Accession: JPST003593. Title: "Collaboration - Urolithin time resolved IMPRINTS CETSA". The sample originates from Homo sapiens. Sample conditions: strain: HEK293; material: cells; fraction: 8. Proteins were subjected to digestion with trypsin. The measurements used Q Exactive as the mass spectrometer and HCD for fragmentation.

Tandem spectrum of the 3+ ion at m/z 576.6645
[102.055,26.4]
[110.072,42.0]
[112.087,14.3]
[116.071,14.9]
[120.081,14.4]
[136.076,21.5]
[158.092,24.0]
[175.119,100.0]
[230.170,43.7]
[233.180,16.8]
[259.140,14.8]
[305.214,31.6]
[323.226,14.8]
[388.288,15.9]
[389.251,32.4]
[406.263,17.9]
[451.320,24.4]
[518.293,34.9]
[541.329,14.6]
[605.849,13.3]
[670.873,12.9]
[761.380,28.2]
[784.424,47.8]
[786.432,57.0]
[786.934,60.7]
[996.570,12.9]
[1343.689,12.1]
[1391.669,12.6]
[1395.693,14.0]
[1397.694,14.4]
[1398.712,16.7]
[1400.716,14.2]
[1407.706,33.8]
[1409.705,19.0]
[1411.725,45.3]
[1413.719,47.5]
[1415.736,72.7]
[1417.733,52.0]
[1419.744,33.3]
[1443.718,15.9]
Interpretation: (+304.21)-TK(+304.21)ENEELTR, almost certain
Calculated monoisotopic mass: 1726.9711 Da
Error: +0.4 ppm
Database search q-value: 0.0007
From protein: Transforming acidic coiled-coil-containing protein 3 (TACC3, Q9Y6A5)
Location: 818-826
Species: Homo sapiens
Order not fixed by the main ion series: K2-E3, L7-T8
Fragment matches:
y1+ +R: 175.119
y3+ +LT: 389.251
y4+ +E: 518.293
y6+ +NE: 761.380
b1+ +(+304.21)-T: 406.263
b4++ +K(+304.21)EN: 541.329
b5++ +E: 605.849
y1-NH3+: 158.092
y2-NH3+: 259.140
Imm-E: 102.055
Imm-R-NH3: 112.087
whole tag: 305.214